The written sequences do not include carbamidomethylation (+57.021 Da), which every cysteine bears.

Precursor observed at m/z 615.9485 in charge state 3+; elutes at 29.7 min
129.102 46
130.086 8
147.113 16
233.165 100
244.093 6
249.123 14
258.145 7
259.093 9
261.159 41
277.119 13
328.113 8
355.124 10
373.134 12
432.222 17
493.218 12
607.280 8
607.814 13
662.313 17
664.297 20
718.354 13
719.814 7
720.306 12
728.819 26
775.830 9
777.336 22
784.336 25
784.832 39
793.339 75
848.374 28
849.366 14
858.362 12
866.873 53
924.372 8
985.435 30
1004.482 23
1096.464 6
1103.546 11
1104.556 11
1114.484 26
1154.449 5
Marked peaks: y1-H2O 129.102; y1-NH3 130.086; y1 147.113; a2 233.165; internal EN 244.093; internal FE-CO 249.123; internal EE 259.093; b2 261.159; internal FE 277.119; internal EEN-H2O 355.124; internal EEN 373.134; y4 432.222; y9++ 493.218; y11++ 607.280; y6 662.313; y12++ 664.297; y13-H2O++ 719.814; y13-NH3++ 720.306; y13++ 728.819; y7 777.336; b14-H2O++ 784.336; b14-NH3++ 784.832; b14++ 793.339; y8 848.374; y15-NH3++ 858.362; y15++ 866.873; y9 985.435; y10-H2O 1096.464; y10 1114.484
Top hit: IFEENVEHADTEGNNK
P(correct): 0.99
Modifications: none
Molecular formula: C77H116N22O31
Error: +3.2 ppm
Explained intensity: 85%
Source protein: General transcription factor 3C polypeptide 6 (GTF3C6, Q969F1)
Location: 75-90
Observed mass: 1844.824 Da
Order taken from the database: T11-E12, G13-N14

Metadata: The analysed material came from Homo sapiens. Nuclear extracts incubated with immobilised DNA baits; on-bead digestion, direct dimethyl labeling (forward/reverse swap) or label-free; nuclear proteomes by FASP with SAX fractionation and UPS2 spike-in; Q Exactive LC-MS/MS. Experimental condition: material: peripheral blood mononuclear cell nuclear extract; treatment: none (nuclear proteome); extract: nuclear extract, FASP digest; method: label-free, SAX fractionation; fraction: SAX pH 4. Precursor fragmentation: HCD.